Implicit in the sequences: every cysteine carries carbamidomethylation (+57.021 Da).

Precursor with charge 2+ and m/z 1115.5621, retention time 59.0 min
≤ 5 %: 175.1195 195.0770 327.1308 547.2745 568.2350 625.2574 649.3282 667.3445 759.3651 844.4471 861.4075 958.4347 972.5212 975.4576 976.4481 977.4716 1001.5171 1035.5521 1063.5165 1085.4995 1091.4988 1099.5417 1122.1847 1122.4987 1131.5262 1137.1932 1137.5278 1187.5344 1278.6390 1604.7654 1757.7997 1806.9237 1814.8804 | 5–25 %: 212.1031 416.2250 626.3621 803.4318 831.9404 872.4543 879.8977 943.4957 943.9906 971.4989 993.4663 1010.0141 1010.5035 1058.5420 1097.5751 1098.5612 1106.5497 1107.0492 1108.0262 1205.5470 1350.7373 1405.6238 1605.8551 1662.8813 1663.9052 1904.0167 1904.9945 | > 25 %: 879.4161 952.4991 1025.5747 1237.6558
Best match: NPDPGSGPGTLPDPSSKPLPGSR, 0.99
PTMs: none | Calculated monoisotopic mass: 2229.1026 Da | Precursor mass error: +3.2 ppm | Share of listed intensity explained: 70% | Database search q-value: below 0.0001 | Source protein: Zinc finger protein 358 (ZNF358, Q9NW07) | Location: 461-483 | Taxon: Homo sapiens | Observed mass: 2229.110 Da
Ions assigned:
y1: 175.1195
b2-NH3: 195.0770
b2: 212.1031
b3: 327.1308
y4: 416.2250
b6: 568.2350
b7: 625.2574
y6: 626.3621
y16 2+: 803.4318
y17 2+: 831.9404
y20-H2O 2+: 943.4957
y20-NH3 2+: 943.9906
y20 2+: 952.4991
b11-H2O: 975.4576
b11-NH3: 976.4481
b11: 993.4663
y21 2+: 1010.0141
y10: 1025.5747
y22 2+: 1058.5420
precursor-H2O 2+: 1106.5497
precursor-NH3 2+: 1107.0492
b13-H2O: 1187.5344
b13: 1205.5470
y12: 1237.6558
y13: 1350.7373
b17: 1604.7654
y16: 1605.8551
y17: 1662.8813
y19: 1806.9237
b19: 1814.8804
y20: 1904.0167

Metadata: Species of origin: Homo sapiens. Sample conditions: material: anti-Flag immunoprecipitate from whole-cell lysate; extract: Flag affinity pull-down, SDS-PAGE gel bands. The peptides result from digestion with trypsin. The spectra come from Q Exactive HF, and fragmentation was by HCD.